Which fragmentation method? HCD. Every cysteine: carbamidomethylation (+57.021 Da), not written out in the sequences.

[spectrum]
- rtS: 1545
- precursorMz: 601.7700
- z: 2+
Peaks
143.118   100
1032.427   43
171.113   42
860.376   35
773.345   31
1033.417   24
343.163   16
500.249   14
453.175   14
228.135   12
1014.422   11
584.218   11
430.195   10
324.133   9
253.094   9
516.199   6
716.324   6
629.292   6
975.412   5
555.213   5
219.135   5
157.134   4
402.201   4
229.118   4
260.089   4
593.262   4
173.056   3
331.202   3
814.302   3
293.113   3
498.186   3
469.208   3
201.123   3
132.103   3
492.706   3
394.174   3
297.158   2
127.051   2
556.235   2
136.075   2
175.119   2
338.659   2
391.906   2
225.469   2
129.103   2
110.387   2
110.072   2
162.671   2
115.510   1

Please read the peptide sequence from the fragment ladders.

Given a precursor m/z of 601.7700 and a charge of 2+, the neutral mass equals 1201.525 Da.

y series, C-terminal end first, starting from the mass of water plus a proton (19.018):
y1 132.103: +113.085 = L/I
y2 219.135: +87.032 = S
y? 500.249: +281.114 = an unread stretch
y? 629.292: +129.043 = E
y? 716.324: +87.032 = S
y? 773.345: +57.021 = G
y? 860.376: +87.031 = S
y? 975.412: +115.036 = D
y? 1032.427: +57.015 = G
The last y ion falls 170.11 short of MH+, which corresponds to perhaps A + V, or G + L/I (order unknown)

b series | from N-terminus | start H+ (1.007):
b2 171.113: +170.106 = perhaps A + V, or G + L/I (order unknown)
b3 228.135: +57.022 = G
b4 343.163: +115.028 = D
b5 430.195: +87.032 = S

Sequence with mass gaps: [gap 170.106]GDSGSE[gap 281.114]SL. Mass does not tell L from I, so L stands for either.

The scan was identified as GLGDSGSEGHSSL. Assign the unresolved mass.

170.106 Da is GL, whose residues add up to 170.106.
281.114 Da is GHS, whose residues add up to 281.112.
The peptide's calculated mass is 1201.521 Da.

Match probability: 99%
Ions assigned: [(143.118, "a2"), (1032.427, "y11"), (171.113, "b2"), (860.376, "y9"), (773.345, "y8"), (343.163, "b4"), (500.249, "y5"), (228.135, "b3"), (1014.422, "y11-H2O"), (430.195, "b5"), (324.133, "EGH internal"), (716.324, "y7"), (629.292, "y6"), (975.412, "y10"), (219.135, "y2"), (402.201, "a5"), (260.089, "GDS internal"), (593.262, "p-NH3++"), (173.056, "GD internal"), (469.208, "b6-H2O"), (201.123, "y2-H2O"), (132.103, "y1"), (492.706, "b11++"), (556.235, "b7-H2O"), (110.072, "imm. H")]